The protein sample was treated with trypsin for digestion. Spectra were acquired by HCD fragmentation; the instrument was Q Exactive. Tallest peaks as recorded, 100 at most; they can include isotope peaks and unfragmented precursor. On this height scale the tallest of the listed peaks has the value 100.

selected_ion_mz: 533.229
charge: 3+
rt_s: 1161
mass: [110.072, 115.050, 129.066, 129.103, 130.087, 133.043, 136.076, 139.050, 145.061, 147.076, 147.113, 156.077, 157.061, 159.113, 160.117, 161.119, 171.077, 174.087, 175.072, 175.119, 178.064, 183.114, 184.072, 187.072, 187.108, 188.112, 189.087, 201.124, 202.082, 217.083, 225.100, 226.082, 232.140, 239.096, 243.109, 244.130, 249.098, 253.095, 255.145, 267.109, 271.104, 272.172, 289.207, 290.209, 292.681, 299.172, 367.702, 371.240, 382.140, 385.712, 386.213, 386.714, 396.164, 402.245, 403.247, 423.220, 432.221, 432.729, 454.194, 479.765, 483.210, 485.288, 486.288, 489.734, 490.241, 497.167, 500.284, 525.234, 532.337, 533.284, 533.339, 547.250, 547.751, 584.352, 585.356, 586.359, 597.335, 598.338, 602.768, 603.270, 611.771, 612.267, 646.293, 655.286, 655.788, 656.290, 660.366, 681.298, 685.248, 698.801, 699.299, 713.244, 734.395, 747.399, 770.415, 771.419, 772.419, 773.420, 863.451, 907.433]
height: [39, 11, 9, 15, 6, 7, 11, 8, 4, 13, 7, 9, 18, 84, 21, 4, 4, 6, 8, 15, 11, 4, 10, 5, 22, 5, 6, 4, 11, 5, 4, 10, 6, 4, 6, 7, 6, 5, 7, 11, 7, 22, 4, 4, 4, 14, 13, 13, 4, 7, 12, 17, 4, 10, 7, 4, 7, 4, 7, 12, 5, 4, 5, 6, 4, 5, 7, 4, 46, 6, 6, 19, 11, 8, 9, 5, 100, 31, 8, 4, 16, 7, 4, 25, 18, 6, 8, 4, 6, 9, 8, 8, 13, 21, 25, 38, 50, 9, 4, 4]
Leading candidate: GGSSSEDDEHPEVPR, probability 99%
Modified residues: none
Elemental formula: C63H96N20O29
Intensity explained: 39%
Order taken from the database: none
What each peak is:
175.119: y1 +R
272.172: y2 +P
371.240: y3 +V
500.284: y4 +E
597.335: y5 +P
299.172: y5^2
734.395: y6 +H
367.702: y6^2
432.221: y7^2 +E
489.734: y8^2 +D
547.250: y9^2 +D
611.771: y10^2 +E
655.286: y11^2 +S
698.801: y12^2 +S
115.050: b2 +GG
202.082: b3 +S
255.145: y2-17
423.220: y7-18^2
602.768: y10-18^2
184.072: b3-18
271.104: b4-18
174.087: a3
497.167: internal DDEH
110.072: imm. H
547.751: y9^2+i
598.338: y5+i
603.270: y10-18^2+i
655.788: y11^2+i
656.290: y11^2+2i
699.299: y12^2+i